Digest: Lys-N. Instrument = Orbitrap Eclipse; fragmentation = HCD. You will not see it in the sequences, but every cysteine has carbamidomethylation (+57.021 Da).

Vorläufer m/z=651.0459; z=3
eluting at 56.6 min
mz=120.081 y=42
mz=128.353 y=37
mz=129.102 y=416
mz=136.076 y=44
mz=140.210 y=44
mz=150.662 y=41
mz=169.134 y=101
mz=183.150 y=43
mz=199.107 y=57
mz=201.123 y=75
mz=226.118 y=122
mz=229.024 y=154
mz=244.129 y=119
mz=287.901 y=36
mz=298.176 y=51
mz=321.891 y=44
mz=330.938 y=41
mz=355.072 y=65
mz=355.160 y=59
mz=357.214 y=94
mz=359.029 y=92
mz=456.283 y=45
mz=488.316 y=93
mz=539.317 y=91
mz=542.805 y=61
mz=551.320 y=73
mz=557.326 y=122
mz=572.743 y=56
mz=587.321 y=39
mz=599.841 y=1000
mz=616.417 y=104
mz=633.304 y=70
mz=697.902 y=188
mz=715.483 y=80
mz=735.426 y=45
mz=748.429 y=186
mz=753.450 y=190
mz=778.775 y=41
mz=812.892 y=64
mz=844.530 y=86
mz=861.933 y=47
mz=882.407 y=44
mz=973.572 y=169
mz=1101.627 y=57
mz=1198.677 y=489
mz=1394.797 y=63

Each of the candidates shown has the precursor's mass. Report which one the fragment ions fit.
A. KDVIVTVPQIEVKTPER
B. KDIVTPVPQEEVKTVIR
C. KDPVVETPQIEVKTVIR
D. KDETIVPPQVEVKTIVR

Option B: KDIVTPVPQEEVKTVIR. A count of matched b and y ions gives 3 for A, 17 for B, 6 for C and 5 for D.

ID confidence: 0.99
What each peak is:
199.11 int. TP
201.12 int. VT
226.12 b2-H2O
244.13 b2
298.18 int. VTP
355.16 int. PQE
357.21 b3
456.28 b4
488.32 y4
539.32 b5-H2O
542.81 y9-NH3²⁺
551.32 y9²⁺
557.33 b5
599.84 y10²⁺
616.42 y5
697.90 y12²⁺
715.48 y6
748.43 y13²⁺
753.45 b7
844.53 y7
973.57 y8
1101.63 y9
1198.68 y10
1394.80 y12